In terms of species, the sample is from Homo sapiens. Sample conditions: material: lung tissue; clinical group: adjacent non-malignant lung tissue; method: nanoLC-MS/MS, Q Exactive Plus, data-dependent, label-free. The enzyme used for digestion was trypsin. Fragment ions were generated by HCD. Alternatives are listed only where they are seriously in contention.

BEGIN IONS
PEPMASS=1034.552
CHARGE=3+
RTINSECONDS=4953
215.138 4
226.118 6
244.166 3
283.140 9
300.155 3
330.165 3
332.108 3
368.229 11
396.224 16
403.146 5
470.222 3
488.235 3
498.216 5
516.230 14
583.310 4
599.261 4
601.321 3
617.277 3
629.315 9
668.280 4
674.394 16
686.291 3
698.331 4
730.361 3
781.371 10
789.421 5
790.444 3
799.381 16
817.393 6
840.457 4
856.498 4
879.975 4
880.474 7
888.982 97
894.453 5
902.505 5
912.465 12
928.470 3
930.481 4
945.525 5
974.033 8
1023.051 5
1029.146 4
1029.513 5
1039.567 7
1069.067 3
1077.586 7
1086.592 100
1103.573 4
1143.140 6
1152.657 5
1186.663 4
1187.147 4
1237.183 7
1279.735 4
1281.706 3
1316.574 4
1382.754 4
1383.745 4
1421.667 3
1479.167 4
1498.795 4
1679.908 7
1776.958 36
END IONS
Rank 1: IADTN[+0.9840]ITSIPQGLPPSLTELHLDGNKISR (prob. 99%)
PTMs: deamidation on N5 | Calculated monoisotopic mass: 3100.6404 Da | Intensity explained: 79% | Backbone bonds with an ion: 15 of 28 | Protein: Decorin (DCN, P07585) | Neutral mass: 3100.634 Da | Order not shown by the fragments: I1-D3, T4-N5, P10-Q11, P15-E19, G24-R29
Peak identities: 215.138 IT internal; 226.118 PQ internal; 283.140 PQG internal; 300.155 b3; 330.165 TN[+0.9840]I internal; 332.108 DTN[+0.9840] internal; 396.224 IPQG internal; 403.146 ADTN[+0.9840] internal; 488.235 a5; 498.216 b5-H2O; 516.230 b5; 601.321 a6; 629.315 b6; 674.394 y6; 730.361 b7; 789.421 y7; 799.381 b8-H2O; 817.393 b8; 840.457 y15(2+); 879.975 y16-H2O(2+); 880.474 y16-NH3(2+); 888.982 y16(2+); 902.505 y8; 912.465 b9-H2O; 930.481 b9; 945.525 y17(2+); 974.033 y18(2+); 1039.567 y9; 1077.586 y20-H2O(2+); 1086.592 y20(2+); 1143.140 y21(2+); 1152.657 y10; 1237.183 y23(2+); 1679.908 y15; 1776.958 y16